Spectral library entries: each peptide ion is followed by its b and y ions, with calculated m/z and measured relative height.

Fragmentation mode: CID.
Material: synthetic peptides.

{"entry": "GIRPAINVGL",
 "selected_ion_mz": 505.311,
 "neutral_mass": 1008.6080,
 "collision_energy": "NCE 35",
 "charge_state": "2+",
 "ions": [[189.123,18,"y2"],[288.192,11,"y3"],[327.214,23,"b3"],[361.719,5,"b7++"],[402.235,20,"y4"],[411.253,100,"b8++"],[420.259,1,"y8++"],[439.764,100,"b9++"],[495.304,4,"b5"],[515.319,2,"y5"],[608.388,29,"b6"],[683.409,24,"y7"],[722.431,35,"b7"],[821.499,57,"b8"],[839.510,2,"y8"],[878.521,14,"b9"]]}

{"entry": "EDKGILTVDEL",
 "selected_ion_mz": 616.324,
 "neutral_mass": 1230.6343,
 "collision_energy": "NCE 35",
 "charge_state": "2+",
 "ions": [[245.077,20,"b2"],[261.145,7,"y2"],[328.684,2,"b6++"],[373.172,1,"b3"],[376.171,24,"y3"],[379.208,2,"b7++"],[428.742,6,"b8++"],[430.193,7,"b4"],[475.240,29,"y4"],[486.256,7,"b9++"],[494.290,10,"y9++"],[543.277,32,"b5"],[550.777,49,"b10++"],[551.803,5,"y10++"],[576.288,100,"y5"],[656.361,38,"b6"],[689.372,40,"y6"],[757.409,17,"b7"],[802.456,11,"y7"],[856.477,41,"b8"],[859.477,10,"y8"],[971.504,21,"b9"],[987.572,10,"y9"],[1100.547,16,"b10"],[1102.599,2,"y10"]]}

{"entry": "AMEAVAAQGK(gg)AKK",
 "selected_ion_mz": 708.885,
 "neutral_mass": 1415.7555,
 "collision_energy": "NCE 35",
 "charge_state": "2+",
 "ions": [[203.085,2,"b2"],[275.208,2,"y2"],[332.127,15,"b3"],[346.245,5,"y3"],[403.165,22,"b4"],[422.754,1,"y7++"],[458.272,7,"y8++"],[502.233,11,"b5"],[507.806,10,"y9++"],[543.325,27,"y10++"],[571.785,1,"b11++"],[573.270,11,"b6"],[588.383,6,"y4"],[607.846,31,"y11++"],[635.832,2,"b12++"],[644.307,11,"b7"],[645.404,41,"y5"],[673.366,7,"y12++"],[772.366,5,"b8"],[773.463,22,"y6"],[829.387,3,"b9"],[844.500,62,"y7"],[915.537,100,"y8"],[1014.605,23,"y9"],[1071.525,6,"b10"],[1085.643,9,"y10"],[1142.562,8,"b11"],[1214.685,5,"y11"],[1270.657,7,"b12"]]}

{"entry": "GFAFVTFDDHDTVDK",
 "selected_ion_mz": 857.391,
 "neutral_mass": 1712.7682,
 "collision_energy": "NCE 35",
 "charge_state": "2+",
 "ions": [[262.140,1,"y2"],[276.134,9,"b3"],[423.203,10,"b4"],[462.256,11,"y4"],[522.271,8,"b5"],[546.236,1,"y9++"],[577.283,7,"y5"],[596.759,9,"y10++"],[623.319,5,"b6"],[646.294,15,"y11++"],[714.342,13,"y6"],[719.828,22,"y12++"],[755.346,22,"y13++"],[770.387,3,"b7"],[829.369,21,"y7"],[885.414,2,"b8"],[944.396,31,"y8"],[1000.441,3,"b9"],[1091.464,43,"y9"],[1137.500,5,"b10"],[1192.512,100,"y10"],[1252.527,11,"b11"],[1291.580,30,"y11"],[1353.575,2,"b12"],[1438.649,6,"y12"],[1452.643,4,"b13"],[1509.686,1,"y13"],[1567.670,5,"b14"]]}

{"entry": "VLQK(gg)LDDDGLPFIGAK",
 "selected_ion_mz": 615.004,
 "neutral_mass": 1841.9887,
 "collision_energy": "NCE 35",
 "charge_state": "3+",
 "ions": [[213.160,8,"b2"],[275.171,4,"y3"],[316.692,24,"y6++"],[341.218,7,"b3"],[348.724,2,"b5++"],[373.234,6,"y7++"],[388.255,6,"y4"],[406.237,4,"b6++"],[459.258,5,"y9++"],[463.751,9,"b7++"],[516.772,6,"y10++"],[521.264,11,"b8++"],[535.324,8,"y5"],[549.775,12,"b9++"],[574.285,13,"y11++"],[583.356,14,"b4"],[606.317,57,"b10++"],[630.827,4,"y12++"],[632.377,100,"y6"],[654.843,4,"b11++"],[696.440,13,"b5"],[728.378,9,"b12++"],[745.461,6,"y7"],[751.896,33,"y13++"],[784.920,6,"b13++"],[802.482,8,"y8"],[811.467,14,"b6"],[813.430,6,"b14++"],[815.925,85,"y14++"],[848.949,6,"b15++"],[872.467,9,"y15++"],[917.509,3,"y9"],[926.494,3,"b7"],[1032.536,2,"y10"],[1041.521,2,"b8"],[1098.543,4,"b9"],[1211.627,6,"b10"]]}

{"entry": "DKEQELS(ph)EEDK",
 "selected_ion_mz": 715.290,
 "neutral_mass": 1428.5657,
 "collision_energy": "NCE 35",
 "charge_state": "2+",
 "ions": [[244.129,8,"b2"],[262.140,13,"y2"],[373.172,14,"b3"],[391.182,5,"y3"],[501.230,8,"b4"],[520.225,10,"y4"],[593.729,2,"y9++"],[630.273,13,"b5"],[657.777,100,"y10++"],[687.223,27,"y5"],[743.357,19,"b6"],[800.307,7,"y6"],[910.355,1,"b7"],[1039.398,5,"b8"],[1168.441,16,"b9"],[1186.451,12,"y9"],[1283.468,7,"b10"]]}

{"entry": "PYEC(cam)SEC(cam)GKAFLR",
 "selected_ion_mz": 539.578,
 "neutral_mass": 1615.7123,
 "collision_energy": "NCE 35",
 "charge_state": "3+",
 "ions": [[175.119,1,"y1"],[261.123,10,"b2"],[288.203,1,"y2"],[346.216,2,"y6++"],[390.166,5,"b3"],[426.231,15,"y7++"],[435.271,5,"y3"],[490.753,2,"y8++"],[506.309,13,"y4"],[534.269,3,"y9++"],[550.197,2,"b4"],[591.731,1,"b10++"],[614.284,34,"y10++"],[634.404,2,"y5"],[678.805,100,"y11++"],[691.425,5,"y6"],[760.337,73,"y12++"],[766.271,3,"b6"],[851.456,4,"y7"],[1067.530,2,"y9"]]}

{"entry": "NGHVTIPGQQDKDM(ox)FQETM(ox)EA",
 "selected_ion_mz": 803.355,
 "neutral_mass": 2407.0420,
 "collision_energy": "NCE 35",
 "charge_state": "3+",
 "ions": [[309.131,1,"b3"],[360.195,3,"b7++"],[366.133,7,"y3"],[388.706,1,"b8++"],[408.199,3,"b4"],[452.735,3,"b9++"],[467.181,16,"y4"],[509.247,6,"b5"],[596.223,14,"y5"],[622.331,43,"b6"],[638.326,9,"b12++"],[688.771,7,"y11++"],[695.839,17,"b13++"],[719.383,13,"b7"],[724.282,28,"y6"],[752.800,18,"y12++"],[769.357,44,"b14++"],[776.405,22,"b8"],[842.891,24,"b15++"],[845.340,5,"y14++"],[871.350,11,"y7"],[893.867,57,"y15++"],[904.464,8,"b9"],[906.920,90,"b16++"],[950.409,5,"y16++"],[971.442,100,"b17++"],[1000.932,3,"y17++"],[1018.386,5,"y8"],[1021.965,26,"b18++"],[1032.522,3,"b10"],[1050.467,3,"y18++"],[1095.483,85,"b19++"],[1133.413,5,"y9"],[1147.549,5,"b11"],[1160.004,3,"b20++"],[1261.508,3,"y10"],[1376.534,2,"y11"]]}

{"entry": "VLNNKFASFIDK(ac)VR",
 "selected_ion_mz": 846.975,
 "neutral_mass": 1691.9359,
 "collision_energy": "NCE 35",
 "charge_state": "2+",
 "ions": [[274.187,2,"y2"],[327.203,3,"b3"],[441.246,5,"b4"],[444.293,21,"y3"],[453.756,1,"y7++"],[511.277,1,"b9++"],[559.320,14,"y4"],[567.819,1,"b10++"],[569.341,8,"b5"],[625.332,1,"b11++"],[626.856,4,"y10++"],[672.404,14,"y5"],[683.878,6,"y11++"],[710.385,6,"b12++"],[716.409,19,"b6"],[740.899,31,"y12++"],[759.919,2,"b13++"],[787.446,12,"b7"],[797.441,9,"y13++"],[819.472,21,"y6"],[874.478,5,"b8"],[906.504,41,"y7"],[977.541,71,"y8"],[1021.547,5,"b9"],[1124.610,100,"y9"],[1134.631,6,"b10"],[1249.658,16,"b11"],[1252.705,10,"y10"],[1366.748,5,"y11"],[1419.763,2,"b12"],[1480.791,3,"y12"],[1518.832,6,"b13"]]}

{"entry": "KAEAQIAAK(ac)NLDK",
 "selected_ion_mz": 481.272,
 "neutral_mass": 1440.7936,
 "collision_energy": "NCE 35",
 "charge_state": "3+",
 "ions": [[147.113,6,"y1"],[200.139,2,"b2"],[245.137,3,"y4++"],[262.140,34,"y2"],[264.642,7,"b5++"],[321.184,29,"b6++"],[329.182,2,"b3"],[330.190,7,"y5++"],[356.703,79,"b7++"],[365.708,21,"y6++"],[375.224,6,"y3"],[392.222,31,"b8++"],[400.219,8,"b4"],[401.227,48,"y7++"],[457.769,11,"y8++"],[489.267,25,"y4"],[521.798,2,"y9++"],[528.278,61,"b5"],[534.296,13,"b10++"],[557.317,2,"y10++"],[590.838,49,"b11++"],[621.838,5,"y11++"],[641.362,69,"b6"],[648.351,36,"b12++"],[657.357,4,"y12++"],[659.372,36,"y5"],[712.399,21,"b7"],[730.409,100,"y6"],[783.436,5,"b8"],[801.446,37,"y7"],[914.531,3,"y8"],[953.541,2,"b9"]]}

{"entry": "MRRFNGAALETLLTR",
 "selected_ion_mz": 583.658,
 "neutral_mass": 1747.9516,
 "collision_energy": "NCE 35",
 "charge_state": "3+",
 "ions": [[175.119,12,"y1"],[222.629,9,"b3++"],[251.671,1,"y4++"],[276.167,10,"y2"],[288.149,5,"b2"],[296.163,3,"b4++"],[302.195,2,"y5++"],[353.184,13,"b5++"],[366.716,2,"y6++"],[381.695,11,"b6++"],[389.251,27,"y3"],[417.214,13,"b7++"],[423.258,7,"y7++"],[444.250,19,"b3"],[452.732,24,"b8++"],[458.777,10,"y8++"],[494.295,16,"y9++"],[502.335,34,"y4"],[509.274,27,"b9++"],[522.806,6,"y10++"],[573.795,63,"b10++"],[591.318,3,"b4"],[603.382,100,"y5"],[624.319,43,"b11++"],[653.362,7,"y12++"],[680.861,94,"b12++"],[705.361,4,"b5"],[731.412,29,"y13++"],[732.425,94,"y6"],[737.403,92,"b13++"],[762.383,7,"b6"],[787.927,31,"b14++"],[809.463,7,"y14++"],[833.420,4,"b7"],[845.509,46,"y7"],[904.457,3,"b8"],[916.546,22,"y8"],[987.583,8,"y9"],[1044.605,7,"y10"],[1158.648,3,"y11"],[1305.716,3,"y12"]]}

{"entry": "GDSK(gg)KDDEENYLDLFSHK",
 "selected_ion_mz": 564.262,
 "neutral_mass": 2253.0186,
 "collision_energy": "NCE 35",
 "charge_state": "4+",
 "ions": [[173.056,2,"b2"],[260.088,5,"b3"],[284.172,2,"y2"],[316.182,20,"y5++"],[330.477,1,"b8+++"],[371.204,13,"y3"],[373.695,11,"y6++"],[422.544,2,"y10+++"],[430.237,9,"y7++"],[465.860,2,"b11+++"],[495.212,5,"b8++"],[502.226,5,"b4"],[503.555,4,"b12+++"],[503.900,3,"y12+++"],[511.769,8,"y8++"],[518.272,35,"y4"],[542.242,5,"y13+++"],[568.790,4,"y9++"],[579.592,2,"b14+++"],[584.941,7,"y14+++"],[616.755,19,"b10++"],[628.615,1,"b15+++"],[630.321,2,"b5"],[631.356,16,"y5"],[633.312,18,"y10++"],[657.625,2,"b16+++"],[665.653,21,"y15+++"],[694.664,100,"y16+++"],[698.287,54,"b11++"],[703.312,6,"b17+++"],[733.006,8,"y17+++"],[745.348,2,"b6"],[746.383,51,"y6"],[755.346,18,"y12++"],[812.860,60,"y13++"],[859.467,6,"y7"],[860.374,9,"b7"],[868.884,6,"b14++"],[876.907,3,"y14++"]]}